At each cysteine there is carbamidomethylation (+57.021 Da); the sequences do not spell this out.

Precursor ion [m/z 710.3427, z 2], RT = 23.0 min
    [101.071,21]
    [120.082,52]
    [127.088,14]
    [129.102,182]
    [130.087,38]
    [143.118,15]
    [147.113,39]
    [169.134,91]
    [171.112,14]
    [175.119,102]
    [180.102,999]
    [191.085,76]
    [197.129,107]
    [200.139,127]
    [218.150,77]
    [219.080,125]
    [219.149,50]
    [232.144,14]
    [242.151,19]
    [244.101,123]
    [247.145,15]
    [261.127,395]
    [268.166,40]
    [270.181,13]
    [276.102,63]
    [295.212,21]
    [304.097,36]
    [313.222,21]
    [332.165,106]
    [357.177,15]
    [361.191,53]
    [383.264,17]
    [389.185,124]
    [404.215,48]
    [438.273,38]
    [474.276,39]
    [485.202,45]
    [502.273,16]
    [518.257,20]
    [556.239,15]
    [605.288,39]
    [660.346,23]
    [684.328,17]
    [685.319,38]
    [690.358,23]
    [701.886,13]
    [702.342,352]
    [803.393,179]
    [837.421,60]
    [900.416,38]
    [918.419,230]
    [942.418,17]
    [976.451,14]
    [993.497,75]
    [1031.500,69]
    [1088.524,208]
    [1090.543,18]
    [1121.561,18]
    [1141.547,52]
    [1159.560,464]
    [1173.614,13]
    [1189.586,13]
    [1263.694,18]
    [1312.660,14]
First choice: IM(+15.99)AGLDTPSNGEAK
Assignment confidence: 99%
Close rivals: n/a
PTMs: oxidation on M2 | Formula: C58H98N16O23S | Bonds covered: 11 of 13 | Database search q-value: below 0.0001
Fragment ions: y12 at 1159.56, b2 at 261.13, y7 at 702.34, y9 at 918.42, y11 at 1088.52, y1-H2O at 129.10, y8 at 803.39, y2-H2O at 200.14, int(M(+15.99)A) at 219.08, b4 at 389.19, b2-CH4SO at 197.13, b3 at 332.17, y2 at 218.15, int(M(+15.99)A-CO) at 191.09, y10 at 1031.50, int(M(+15.99)AG) at 276.10, a4 at 361.19, y12-H2O at 1141.55, y4 at 404.22, int(PSNGE) at 485.20, b3-CH4SO at 268.17, y6 at 605.29, y1 at 147.11, a5 at 474.28, y7-NH3 at 685.32, b5-CH4SO at 438.27, y9-H2O at 900.42, y1-NH3 at 130.09, y5 at 518.26, int(AGL) at 242.15, y7-H2O at 684.33, b5 at 502.27, int(AGLD) at 357.18, int(PSNGEA) at 556.24, int(GL-CO) at 143.12, int(GL) at 171.11

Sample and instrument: The sample was obtained from Microbacterium sp. The sample: strain: HG3. Proteolytic enzyme: trypsin. Instrument = Q Exactive HF.